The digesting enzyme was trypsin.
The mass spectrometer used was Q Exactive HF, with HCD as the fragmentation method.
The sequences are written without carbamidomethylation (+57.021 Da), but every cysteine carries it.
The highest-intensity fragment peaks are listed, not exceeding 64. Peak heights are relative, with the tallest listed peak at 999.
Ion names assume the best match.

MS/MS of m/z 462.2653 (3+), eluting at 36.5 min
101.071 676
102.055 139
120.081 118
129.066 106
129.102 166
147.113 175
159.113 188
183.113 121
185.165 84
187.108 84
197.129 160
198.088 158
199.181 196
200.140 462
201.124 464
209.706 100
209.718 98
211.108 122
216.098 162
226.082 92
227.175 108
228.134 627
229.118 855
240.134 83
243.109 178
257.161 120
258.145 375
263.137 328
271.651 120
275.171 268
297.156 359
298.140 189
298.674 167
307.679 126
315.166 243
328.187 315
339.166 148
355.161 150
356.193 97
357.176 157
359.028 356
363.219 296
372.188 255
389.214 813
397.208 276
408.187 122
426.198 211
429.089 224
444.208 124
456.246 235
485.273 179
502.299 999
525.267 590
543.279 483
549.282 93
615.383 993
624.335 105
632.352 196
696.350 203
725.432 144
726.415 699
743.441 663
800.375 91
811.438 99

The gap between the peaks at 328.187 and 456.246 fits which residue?
For a gap of 128.059, the match is glutamine (Q), with residue mass 128.059.

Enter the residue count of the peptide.
12 residues in total.

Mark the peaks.
y1 = 147.113, y2 = 275.171, y3 = 389.214, y4 = 502.299, y5 = 615.383, y6 = 743.441, b2 = 229.118, b3 = 328.187, b4 = 456.246, b5 = 543.279, y1-H2O = 129.102, y2-H2O = 257.161, y2-NH3 = 258.145, y3-NH3 = 372.188, y4-NH3 = 485.273, y6-NH3 = 726.415, b2-H2O = 211.108, b5-H2O = 525.267, b6-H2O = 624.335, a2 = 201.124, SV-CO internal = 159.113, SV internal = 187.108, QS-H2O internal = 198.088, IL-CO internal = 199.181, VQ-CO internal = 200.140, QS internal = 216.098, IL internal = 227.175, VQ internal = 228.134, NQ internal = 243.109, VQS-H2O internal = 297.156, VQS internal = 315.166, EVQ-H2O internal = 339.166, LNQ internal = 356.193, EVQ internal = 357.176, EVQS internal = 444.208, immonium Q = 101.071, immonium E = 102.055

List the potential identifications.
VEVQSVQILNQK (confident, 99%)